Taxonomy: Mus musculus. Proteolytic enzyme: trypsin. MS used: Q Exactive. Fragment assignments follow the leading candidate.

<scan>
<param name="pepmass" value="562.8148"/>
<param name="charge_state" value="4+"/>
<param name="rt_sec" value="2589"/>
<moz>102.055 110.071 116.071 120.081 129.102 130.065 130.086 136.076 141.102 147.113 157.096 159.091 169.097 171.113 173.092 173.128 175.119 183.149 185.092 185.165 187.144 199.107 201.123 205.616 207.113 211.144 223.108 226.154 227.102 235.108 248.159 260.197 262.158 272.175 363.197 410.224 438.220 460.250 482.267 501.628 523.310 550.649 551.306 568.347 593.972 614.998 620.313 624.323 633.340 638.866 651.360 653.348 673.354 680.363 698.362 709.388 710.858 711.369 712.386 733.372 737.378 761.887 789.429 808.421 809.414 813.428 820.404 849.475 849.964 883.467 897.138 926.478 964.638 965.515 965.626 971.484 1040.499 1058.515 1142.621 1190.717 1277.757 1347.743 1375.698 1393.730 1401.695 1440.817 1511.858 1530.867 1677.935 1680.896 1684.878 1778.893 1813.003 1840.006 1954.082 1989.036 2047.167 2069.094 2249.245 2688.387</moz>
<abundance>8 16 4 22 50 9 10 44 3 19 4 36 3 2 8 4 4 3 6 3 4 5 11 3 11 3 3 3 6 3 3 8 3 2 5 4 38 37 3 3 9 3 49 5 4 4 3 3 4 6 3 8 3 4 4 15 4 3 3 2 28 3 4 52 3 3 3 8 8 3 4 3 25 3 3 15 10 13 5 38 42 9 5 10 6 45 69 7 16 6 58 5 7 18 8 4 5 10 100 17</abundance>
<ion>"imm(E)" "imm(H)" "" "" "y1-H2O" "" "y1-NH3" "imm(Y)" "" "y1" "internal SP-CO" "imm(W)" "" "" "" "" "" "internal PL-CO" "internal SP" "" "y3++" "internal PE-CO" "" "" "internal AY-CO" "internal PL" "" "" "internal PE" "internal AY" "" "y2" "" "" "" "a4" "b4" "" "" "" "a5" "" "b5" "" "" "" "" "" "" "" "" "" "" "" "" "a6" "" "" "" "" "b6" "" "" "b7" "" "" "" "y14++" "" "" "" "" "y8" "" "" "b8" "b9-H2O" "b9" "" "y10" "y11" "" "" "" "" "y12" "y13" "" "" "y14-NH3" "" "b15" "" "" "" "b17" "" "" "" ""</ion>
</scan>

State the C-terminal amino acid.
K = lysine.

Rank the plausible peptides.
SRGHLWAYSPEPLRQPLLK 99%

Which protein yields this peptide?
Unconventional myosin-VIIb (Myo7b, Q99MZ6), residues 1634 to 1652.